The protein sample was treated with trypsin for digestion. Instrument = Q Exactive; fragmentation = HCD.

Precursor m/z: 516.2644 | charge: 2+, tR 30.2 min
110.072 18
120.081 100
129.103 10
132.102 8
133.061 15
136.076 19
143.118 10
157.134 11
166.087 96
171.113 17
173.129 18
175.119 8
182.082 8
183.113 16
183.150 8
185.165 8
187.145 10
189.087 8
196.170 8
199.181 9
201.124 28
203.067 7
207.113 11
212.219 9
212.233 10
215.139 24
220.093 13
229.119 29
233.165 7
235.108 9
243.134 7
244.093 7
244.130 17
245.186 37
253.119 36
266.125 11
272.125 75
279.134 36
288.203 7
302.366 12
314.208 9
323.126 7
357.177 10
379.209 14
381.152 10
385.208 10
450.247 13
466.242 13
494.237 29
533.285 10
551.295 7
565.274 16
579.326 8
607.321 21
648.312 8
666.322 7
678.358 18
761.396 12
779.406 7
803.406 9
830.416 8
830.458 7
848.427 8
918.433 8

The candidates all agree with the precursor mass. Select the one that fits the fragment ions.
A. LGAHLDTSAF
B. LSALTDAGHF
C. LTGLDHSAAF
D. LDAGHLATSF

LDAGHLATSF, choice D.

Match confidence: secure
Ions assigned: 120.081 -> F immonium | 166.087 -> y1+ | 253.119 -> y2+ | 494.237 -> b5+ | 229.119 -> b2+ | 201.124 -> a2+ | 607.321 -> b6+ | 678.358 -> b7+ | 110.072 -> H immonium | 379.209 -> int(AGHL) | 466.242 -> a5+ | 761.396 -> b8-H2O+ | 266.125 -> int(AGH) | 381.152 -> int(DAGH) | 357.177 -> b4+ | 803.406 -> y8+ | 235.108 -> y2-H2O+ | 579.326 -> a6+ | 848.427 -> b9-H2O+ | 189.087 -> int(TS) | 918.433 -> y9+ | 779.406 -> b8+ | 244.093 -> int(DAG)